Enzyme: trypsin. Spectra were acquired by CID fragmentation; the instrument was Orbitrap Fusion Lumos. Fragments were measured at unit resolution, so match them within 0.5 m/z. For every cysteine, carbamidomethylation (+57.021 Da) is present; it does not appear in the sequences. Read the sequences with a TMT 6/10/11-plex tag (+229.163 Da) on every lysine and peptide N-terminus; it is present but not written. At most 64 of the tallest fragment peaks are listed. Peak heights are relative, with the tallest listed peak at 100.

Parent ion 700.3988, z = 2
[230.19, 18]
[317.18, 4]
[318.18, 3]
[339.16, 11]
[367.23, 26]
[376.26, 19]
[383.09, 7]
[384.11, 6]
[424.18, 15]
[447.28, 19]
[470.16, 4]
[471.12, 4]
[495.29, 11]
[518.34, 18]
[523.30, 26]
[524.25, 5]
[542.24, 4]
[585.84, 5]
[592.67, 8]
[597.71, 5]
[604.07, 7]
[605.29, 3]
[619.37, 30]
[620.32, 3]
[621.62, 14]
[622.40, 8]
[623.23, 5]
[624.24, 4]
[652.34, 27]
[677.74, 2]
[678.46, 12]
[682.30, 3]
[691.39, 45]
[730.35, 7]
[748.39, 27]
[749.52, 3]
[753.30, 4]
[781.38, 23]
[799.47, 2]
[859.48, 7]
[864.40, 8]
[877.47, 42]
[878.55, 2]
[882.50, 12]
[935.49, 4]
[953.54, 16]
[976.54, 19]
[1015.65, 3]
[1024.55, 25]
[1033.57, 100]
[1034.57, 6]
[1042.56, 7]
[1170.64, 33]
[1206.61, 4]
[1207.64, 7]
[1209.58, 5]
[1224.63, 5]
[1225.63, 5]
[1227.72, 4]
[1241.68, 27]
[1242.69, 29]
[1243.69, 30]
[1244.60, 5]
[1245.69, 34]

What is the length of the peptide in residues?
Number of residues: 9.

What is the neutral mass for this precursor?
1398.783 Da, calculated as (m/z − 1.00728) × 2.

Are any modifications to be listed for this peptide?
No, none to report.

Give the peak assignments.
  376.26 y1 +K
  447.28 y2 +A
  518.34 y3 +A
  619.37 y4 +T
  748.39 y5 +E
  877.47 y6 +E
  976.54 y7 +V
  1033.57 y8 +G
  367.23 b1 +H
  424.18 b2 +G
  523.30 b3 +V
  652.34 b4 +E
  781.38 b5 +E
  882.50 b6 +T
  953.54 b7 +A
  1024.55 b8 +A
  730.35 y5-H2O
  859.48 y6-H2O
  1015.65 y8-H2O
  864.40 b6-H2O
  935.49 b7-H2O
  339.16 a1
  495.29 a3
  691.39 precursor-H2O^2
  524.25 b3 M+1
  620.32 y4 M+1
  749.52 y5 M+1
  878.55 y6 M+1
  1034.57 y8 M+1

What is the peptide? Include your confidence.
HGVEETAAK (near certain)

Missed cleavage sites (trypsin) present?
The peptide contains none.

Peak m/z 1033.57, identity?
m/z: 1033.57 | Ion: y8 | Description: the last 8 residues (GVEETAAK), charge 1+

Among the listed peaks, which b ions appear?
b1, b2, b3, b4, b5, b6, b7 and b8.